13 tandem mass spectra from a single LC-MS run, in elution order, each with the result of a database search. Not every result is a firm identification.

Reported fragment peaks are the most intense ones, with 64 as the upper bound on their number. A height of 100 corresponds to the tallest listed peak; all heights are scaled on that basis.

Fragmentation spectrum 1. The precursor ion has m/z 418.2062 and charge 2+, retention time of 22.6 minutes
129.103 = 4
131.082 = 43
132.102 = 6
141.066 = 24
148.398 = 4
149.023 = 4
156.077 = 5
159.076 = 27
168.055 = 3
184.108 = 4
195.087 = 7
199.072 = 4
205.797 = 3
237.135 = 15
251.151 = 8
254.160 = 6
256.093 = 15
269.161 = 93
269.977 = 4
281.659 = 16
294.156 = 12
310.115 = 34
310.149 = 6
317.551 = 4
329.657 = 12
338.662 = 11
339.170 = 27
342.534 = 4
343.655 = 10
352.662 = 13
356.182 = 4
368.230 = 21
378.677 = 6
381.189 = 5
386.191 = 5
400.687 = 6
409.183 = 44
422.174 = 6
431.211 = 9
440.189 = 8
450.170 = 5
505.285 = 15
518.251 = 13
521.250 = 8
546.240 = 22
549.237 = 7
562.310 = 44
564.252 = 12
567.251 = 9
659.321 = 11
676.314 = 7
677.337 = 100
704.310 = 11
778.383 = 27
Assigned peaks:
677.337: y6
269.161: y2
409.183: DGHV internal
562.310: y5
131.082: a2
310.115: DGH internal
778.383: y7
159.076: b2
339.170: y6^2
141.066: b2-18
368.230: y3
281.659: y5^2
505.285: y4
237.135: HV internal
256.093: b3-18
352.662: b7^2
294.156: GHV internal
659.321: y6-18
704.310: b7
343.655: b7-18^2
567.251: b6
251.151: y2-18
676.314: a7
195.087: GH internal
549.237: b6-18
132.102: y1
450.170: b5-18
Best hit: GTDGHVHL
Confidence in the match: 0.98
Chemical formula: C35H54N12O12
Error: -0.7 ppm
Cleavages seen: 7 of 7
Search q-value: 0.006

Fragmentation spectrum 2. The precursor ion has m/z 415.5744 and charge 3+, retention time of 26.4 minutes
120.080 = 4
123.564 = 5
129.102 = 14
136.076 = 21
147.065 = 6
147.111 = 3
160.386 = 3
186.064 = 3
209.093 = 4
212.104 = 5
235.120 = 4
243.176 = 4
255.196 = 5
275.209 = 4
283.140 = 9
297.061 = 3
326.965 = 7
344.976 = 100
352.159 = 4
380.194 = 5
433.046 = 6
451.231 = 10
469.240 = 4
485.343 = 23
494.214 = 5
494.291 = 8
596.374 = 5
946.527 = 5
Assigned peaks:
485.343: y4
136.076: immonium Y
129.102: y1-18
451.231: b5-18
283.140: b3
596.374: y5-17
212.104: b2
469.240: b5
243.176: y4^2
352.159: b4-18
275.209: y2
147.111: y1
Best hit: PNASVYQPLKK
Confidence in the match: 0.98
Chemical formula: C57H93N15O16
Error: +7.1 ppm
Cleavages seen: 6 of 10
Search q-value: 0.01

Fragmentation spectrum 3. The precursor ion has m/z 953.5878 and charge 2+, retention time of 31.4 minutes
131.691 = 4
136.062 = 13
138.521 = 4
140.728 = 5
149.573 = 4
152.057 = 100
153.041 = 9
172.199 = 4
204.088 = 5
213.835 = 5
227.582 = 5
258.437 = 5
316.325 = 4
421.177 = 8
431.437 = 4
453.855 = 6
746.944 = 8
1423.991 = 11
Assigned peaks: -
Best hit: unassigned

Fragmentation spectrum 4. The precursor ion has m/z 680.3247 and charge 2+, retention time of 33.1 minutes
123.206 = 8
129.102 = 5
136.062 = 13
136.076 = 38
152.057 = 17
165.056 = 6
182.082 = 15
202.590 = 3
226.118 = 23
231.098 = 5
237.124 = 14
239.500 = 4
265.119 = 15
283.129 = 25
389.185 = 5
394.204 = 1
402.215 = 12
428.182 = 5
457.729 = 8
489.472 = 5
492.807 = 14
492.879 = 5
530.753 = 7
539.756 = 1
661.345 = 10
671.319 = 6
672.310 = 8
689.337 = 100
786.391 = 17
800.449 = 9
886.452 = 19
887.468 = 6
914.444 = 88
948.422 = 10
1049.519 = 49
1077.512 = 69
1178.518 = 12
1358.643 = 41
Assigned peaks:
689.337: b6
914.444: b8
1077.512: b9
1049.519: a9
136.076: immonium Y
283.129: y2
226.118: PQ internal
886.452: a8
786.391: b7
182.082: y1
265.119: y2-18
661.345: a6
457.729: b8^2
672.310: b6-17
530.753: b9-17^2
671.319: p-18^2
428.182: y3-18
389.185: PQY internal
Best hit: RPYTGNPQYTY
Confidence in the match: 0.98
Chemical formula: C62H86N16O19
Error: +6.9 ppm
Cleavages seen: 5 of 10
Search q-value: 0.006

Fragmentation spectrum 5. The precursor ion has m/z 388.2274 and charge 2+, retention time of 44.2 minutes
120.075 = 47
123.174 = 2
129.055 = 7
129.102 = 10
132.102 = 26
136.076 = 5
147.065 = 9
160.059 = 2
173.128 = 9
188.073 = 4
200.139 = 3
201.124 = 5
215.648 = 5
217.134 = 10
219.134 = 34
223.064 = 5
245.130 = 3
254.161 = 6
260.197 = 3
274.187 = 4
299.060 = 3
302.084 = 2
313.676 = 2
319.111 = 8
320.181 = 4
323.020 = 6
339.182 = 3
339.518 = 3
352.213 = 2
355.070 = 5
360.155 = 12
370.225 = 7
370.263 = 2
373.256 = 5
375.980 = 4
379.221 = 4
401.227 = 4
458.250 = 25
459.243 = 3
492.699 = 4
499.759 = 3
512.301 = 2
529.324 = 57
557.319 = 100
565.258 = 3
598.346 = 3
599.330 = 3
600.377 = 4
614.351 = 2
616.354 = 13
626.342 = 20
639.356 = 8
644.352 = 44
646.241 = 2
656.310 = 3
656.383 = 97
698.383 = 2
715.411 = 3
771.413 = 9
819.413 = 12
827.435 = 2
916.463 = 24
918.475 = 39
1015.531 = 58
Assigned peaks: -
Best hit: unassigned

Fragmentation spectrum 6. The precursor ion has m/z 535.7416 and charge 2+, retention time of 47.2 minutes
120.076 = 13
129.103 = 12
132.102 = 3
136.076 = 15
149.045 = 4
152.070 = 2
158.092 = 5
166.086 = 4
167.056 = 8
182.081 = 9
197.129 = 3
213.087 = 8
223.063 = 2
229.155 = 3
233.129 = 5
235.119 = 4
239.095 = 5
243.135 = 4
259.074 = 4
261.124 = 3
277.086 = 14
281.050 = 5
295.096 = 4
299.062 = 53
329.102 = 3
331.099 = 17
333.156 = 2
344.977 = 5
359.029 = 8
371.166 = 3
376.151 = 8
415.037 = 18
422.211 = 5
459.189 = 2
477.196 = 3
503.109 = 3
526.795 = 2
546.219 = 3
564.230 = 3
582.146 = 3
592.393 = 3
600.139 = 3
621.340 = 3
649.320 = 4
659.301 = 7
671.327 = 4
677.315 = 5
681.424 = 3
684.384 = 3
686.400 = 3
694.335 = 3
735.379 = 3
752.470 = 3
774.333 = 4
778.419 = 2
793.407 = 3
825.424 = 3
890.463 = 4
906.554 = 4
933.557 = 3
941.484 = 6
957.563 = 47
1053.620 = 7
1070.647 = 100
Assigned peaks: -
Best hit: unknown

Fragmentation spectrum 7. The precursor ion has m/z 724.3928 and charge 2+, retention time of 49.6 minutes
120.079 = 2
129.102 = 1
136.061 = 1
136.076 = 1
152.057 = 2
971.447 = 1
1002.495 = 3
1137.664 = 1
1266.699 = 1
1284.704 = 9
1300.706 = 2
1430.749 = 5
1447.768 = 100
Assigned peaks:
1447.768: p
1002.495: y8-17
120.079: immonium F
1300.706: y11
1266.699: b11
136.076: immonium Y
1137.664: b10
Best hit: FPLAPGRRLEEY
Confidence in the match: 0.90
Chemical formula: C67H102N18O18
Error: +6.3 ppm
Cleavages seen: 3 of 11
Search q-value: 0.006

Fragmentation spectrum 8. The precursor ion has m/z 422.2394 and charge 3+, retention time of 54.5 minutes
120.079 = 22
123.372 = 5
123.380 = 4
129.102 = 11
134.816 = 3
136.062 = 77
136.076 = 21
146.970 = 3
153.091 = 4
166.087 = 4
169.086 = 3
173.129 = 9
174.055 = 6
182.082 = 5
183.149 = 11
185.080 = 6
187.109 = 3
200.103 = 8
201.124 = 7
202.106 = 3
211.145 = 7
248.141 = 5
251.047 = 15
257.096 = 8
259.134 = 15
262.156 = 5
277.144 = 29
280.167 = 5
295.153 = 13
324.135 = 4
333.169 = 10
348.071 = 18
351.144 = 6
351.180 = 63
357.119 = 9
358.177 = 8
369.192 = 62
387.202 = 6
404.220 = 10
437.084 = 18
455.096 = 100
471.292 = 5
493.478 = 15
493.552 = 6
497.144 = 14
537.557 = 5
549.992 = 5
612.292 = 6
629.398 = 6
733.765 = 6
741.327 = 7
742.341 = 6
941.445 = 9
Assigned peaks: -
Best hit: unidentified

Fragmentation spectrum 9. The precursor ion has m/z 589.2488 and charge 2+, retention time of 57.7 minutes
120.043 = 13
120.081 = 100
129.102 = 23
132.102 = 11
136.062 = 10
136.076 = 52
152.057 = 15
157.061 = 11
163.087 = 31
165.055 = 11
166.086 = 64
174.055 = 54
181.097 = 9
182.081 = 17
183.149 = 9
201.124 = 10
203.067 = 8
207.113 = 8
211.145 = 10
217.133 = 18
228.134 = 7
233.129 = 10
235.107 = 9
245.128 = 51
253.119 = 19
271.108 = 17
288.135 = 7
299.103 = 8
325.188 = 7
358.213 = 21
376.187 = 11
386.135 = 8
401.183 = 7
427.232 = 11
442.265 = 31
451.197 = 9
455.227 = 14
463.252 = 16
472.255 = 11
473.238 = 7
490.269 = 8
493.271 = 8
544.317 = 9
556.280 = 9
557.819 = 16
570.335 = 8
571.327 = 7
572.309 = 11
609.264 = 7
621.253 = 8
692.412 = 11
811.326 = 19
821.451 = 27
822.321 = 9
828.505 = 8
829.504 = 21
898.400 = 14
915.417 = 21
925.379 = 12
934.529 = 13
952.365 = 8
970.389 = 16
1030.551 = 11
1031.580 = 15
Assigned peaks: -
Best hit: unknown

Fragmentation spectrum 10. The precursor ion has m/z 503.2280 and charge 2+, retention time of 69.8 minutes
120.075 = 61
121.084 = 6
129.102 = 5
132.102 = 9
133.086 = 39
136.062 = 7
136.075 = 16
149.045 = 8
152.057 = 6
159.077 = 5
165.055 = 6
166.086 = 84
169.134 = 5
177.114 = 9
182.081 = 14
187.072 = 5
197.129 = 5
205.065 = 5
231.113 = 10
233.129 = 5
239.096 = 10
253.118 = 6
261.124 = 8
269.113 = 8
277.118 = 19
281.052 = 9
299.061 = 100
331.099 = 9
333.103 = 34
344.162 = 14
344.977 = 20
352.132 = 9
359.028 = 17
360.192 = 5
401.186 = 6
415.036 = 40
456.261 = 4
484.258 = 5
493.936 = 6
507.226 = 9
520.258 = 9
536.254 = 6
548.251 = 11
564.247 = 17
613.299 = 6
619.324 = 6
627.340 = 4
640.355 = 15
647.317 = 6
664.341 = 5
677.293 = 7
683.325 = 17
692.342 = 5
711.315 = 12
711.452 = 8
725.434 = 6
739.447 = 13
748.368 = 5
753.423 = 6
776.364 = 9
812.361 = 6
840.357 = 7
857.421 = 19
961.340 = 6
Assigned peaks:
166.086: y1
277.118: y2-18
683.325: a6
564.247: b5
136.075: immonium Y
344.162: PVM(ox) internal
711.315: b6
548.251: PVM(ox)GF internal
507.226: b4
776.364: b7-64
352.132: M(ox)GF internal
261.124: b2
840.357: b7
677.293: PVM(ox)GFE internal
647.317: b6-64
812.361: a7
401.186: PVM(ox)G internal
536.254: a5
360.192: b3
233.129: a2
Best hit: YPVM(ox)GFEF
Confidence in the match: 0.95
Chemical formula: C49H64N8O13S
Error: +10.0 ppm
Cleavages seen: 6 of 7
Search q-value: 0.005

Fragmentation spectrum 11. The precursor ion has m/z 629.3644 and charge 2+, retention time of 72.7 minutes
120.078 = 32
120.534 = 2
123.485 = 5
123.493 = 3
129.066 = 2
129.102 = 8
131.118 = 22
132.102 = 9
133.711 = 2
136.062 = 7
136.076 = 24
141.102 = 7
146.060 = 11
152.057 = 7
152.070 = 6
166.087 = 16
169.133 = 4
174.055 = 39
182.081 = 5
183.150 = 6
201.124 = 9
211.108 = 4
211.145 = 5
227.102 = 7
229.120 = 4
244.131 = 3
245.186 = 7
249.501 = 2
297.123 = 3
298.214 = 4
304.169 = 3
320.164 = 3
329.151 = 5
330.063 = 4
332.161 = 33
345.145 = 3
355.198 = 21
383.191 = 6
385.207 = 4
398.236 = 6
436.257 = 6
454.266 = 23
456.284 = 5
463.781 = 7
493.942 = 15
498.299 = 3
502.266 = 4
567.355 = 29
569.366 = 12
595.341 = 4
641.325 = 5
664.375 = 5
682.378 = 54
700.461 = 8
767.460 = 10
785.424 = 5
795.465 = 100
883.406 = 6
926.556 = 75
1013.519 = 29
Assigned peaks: -
Best hit: unidentified

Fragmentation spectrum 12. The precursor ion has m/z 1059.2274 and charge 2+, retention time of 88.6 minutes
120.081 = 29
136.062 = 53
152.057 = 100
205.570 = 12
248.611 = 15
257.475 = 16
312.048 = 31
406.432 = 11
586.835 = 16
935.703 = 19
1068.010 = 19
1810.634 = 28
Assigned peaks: -
Best hit: no peptide assigned

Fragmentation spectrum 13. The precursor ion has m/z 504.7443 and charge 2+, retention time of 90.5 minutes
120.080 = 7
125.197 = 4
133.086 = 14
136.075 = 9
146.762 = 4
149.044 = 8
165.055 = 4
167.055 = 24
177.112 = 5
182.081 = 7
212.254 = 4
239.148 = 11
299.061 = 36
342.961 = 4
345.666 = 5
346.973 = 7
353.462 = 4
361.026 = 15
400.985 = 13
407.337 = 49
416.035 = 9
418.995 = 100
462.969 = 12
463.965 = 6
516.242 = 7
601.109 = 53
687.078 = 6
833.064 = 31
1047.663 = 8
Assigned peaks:
136.075: immonium Y
516.242: b5
182.081: y1
Best hit: SPALM(ox)DVPY
Confidence in the match: 0.25

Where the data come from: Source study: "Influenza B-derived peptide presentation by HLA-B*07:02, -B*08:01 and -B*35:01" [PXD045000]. The sample material stems from Homo sapiens. Sample conditions: strain: C1R.B*35:01; material: B-lymphoblastoid cells; genotype: transfected with HLA-B*35:01; treatment: uninfected; extract: HLA class I peptides immunopurified with W6/32 antibody; fraction: pool 1. No protease digestion was performed before the peptides were measured. Data were collected on Q Exactive.